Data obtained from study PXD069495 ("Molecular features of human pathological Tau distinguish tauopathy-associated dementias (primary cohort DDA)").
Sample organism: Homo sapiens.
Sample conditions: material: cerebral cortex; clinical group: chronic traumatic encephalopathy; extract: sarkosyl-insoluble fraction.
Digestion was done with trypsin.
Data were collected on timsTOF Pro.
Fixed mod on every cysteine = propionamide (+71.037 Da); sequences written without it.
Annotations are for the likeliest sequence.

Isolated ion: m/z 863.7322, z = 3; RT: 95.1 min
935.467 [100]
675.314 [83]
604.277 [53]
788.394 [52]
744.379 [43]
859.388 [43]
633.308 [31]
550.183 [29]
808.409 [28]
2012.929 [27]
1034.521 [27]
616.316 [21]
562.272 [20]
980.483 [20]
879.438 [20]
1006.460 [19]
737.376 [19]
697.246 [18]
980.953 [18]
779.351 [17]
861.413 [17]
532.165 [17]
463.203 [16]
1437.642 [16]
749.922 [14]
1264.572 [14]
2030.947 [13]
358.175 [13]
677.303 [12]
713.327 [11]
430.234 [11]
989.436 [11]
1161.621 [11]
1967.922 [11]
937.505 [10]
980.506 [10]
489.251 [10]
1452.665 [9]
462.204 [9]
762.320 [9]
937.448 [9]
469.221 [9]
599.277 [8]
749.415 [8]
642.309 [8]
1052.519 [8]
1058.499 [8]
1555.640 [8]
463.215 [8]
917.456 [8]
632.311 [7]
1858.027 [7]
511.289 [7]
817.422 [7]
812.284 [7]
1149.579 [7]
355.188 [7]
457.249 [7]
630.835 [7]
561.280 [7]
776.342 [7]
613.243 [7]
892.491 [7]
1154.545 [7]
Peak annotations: 935.467 y8, 675.314 y6, 604.277 y5, 788.394 y7, 744.379 b6, 859.388 b7, 1034.521 y9, 616.316 b5, 1006.460 b8, 1264.572 y11, 430.234 y4, 989.436 b8-NH3, 1967.922 b17-H2O, 599.277 b5-NH3, 1555.640 b13, 917.456 y8-H2O, 1149.579 y10
ID: QVTCLQDFFGDDDVFIACGPEK, 0.99
Modifications: only the fixed ones
Chemical formula: C114H169N27O38S2
Theoretical neutral mass: 2588.1563 Da
Backbone bonds with an ion: 12 of 21
Organism: Homo sapiens
Precursor neutral mass: 2588.175 Da